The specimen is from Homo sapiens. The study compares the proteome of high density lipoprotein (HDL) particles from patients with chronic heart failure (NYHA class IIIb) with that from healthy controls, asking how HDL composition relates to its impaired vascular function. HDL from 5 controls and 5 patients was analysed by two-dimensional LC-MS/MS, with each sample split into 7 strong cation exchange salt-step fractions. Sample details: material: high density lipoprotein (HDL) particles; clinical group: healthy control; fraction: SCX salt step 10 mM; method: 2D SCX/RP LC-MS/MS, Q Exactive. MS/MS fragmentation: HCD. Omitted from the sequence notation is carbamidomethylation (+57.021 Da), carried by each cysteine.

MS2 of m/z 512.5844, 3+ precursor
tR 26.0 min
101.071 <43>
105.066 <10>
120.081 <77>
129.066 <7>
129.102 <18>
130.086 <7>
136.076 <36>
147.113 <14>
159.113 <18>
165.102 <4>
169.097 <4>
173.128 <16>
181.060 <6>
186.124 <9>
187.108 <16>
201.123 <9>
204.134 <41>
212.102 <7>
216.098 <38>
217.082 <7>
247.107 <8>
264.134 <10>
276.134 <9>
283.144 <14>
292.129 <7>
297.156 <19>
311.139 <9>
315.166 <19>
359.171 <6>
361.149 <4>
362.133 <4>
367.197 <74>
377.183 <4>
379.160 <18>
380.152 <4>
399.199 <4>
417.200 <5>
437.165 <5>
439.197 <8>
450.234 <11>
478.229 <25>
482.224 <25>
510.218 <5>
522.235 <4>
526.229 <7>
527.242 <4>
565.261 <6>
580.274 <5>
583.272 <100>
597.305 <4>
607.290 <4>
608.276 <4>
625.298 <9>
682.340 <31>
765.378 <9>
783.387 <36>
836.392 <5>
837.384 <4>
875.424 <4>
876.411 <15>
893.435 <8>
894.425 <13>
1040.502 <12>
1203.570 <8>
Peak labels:
ion	m/z
Imm-Q	101.071
Imm-F	120.081
y(1)-18	129.102
y(1)-17	130.086
Imm-Y	136.076
y(1)	147.113
a(2)	159.113
b(2)-18	169.097
TV-28 internal	173.128
y(2)-18	186.124
b(2)	187.108
TV internal	201.123
y(2)	204.134
SQ internal	216.098
TD internal	217.082
QY-28 internal	264.134
FQ internal	276.134
YF-28 internal	283.144
QY internal	292.129
b(3)-18	297.156
YF internal	311.139
b(3)	315.166
FQT-18 internal	359.171
SQY-18 internal	361.149
y(3)	367.197
FQT internal	377.183
SQY internal	379.160
TVTD internal	417.200
TDYG internal	437.165
QYF internal	439.197
a(4)	450.234
b(4)	478.229
y(4)	482.224
SQYF internal	526.229
y(5)-18	565.261
y(5)	583.272
a(5)	597.305
b(5)-18	607.290
b(5)-17	608.276
b(5)	625.298
y(6)	682.340
y(7)-18	765.378
y(7)	783.387
b(7)-18	836.392
b(7)-17	837.384
y(8)-18	893.435
y(8)-17	894.425
y(9)-18	1040.502
y(10)-18	1203.570
Best match: VSQYFQTVTDYGK
Match probability: 0.99
Monoisotopic mass: 1534.7304 Da
Precursor error: +0.6 ppm
Protein: Apolipoprotein A-II (APOA2, P02652)
Protein's organism: Homo sapiens